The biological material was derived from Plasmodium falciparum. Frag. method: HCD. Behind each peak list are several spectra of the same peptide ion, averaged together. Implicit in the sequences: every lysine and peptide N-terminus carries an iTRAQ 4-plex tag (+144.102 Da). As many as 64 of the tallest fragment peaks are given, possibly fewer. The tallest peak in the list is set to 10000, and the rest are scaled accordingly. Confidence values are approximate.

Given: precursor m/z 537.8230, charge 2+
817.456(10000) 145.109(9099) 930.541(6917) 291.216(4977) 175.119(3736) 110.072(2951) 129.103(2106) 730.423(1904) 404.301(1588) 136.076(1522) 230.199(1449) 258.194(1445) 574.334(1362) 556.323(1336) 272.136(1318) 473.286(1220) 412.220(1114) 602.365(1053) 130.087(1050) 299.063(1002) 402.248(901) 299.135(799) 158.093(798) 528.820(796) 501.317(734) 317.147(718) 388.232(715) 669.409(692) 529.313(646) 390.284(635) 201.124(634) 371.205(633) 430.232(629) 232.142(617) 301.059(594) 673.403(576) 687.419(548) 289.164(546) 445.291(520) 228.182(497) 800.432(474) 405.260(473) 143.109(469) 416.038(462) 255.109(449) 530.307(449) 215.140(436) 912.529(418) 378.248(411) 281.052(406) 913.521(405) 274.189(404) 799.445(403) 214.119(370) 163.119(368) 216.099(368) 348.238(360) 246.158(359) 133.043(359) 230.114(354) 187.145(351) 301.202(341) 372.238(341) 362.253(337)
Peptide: ISGATIVNR
Match confidence: 99%
Chemical formula: C43[13C]3H83N14[15N]O14
Marked peaks: 145.109 whole tag, 158.093 y1-NH3, 175.119 y1, 187.145 int TI-CO, 214.119 int VN, 215.140 int TI, 216.099 int SGA, 230.114 int GAT, 230.199 a1, 258.194 b1, 272.136 y2-NH3, 289.164 y2, 317.147 int SGAT, 371.205 y3-NH3, 388.232 y3, 402.248 b3, 445.291 a4, 473.286 b4, 501.317 y4, 528.820 precursor-H2O²⁺, 529.313 precursor-NH3²⁺, 556.323 b5-H2O, 574.334 b5, 602.365 y5, 669.409 b6-H2O, 673.403 y6, 687.419 b6, 730.423 y7, 799.445 y8-H2O, 800.432 y8-NH3, 817.456 y8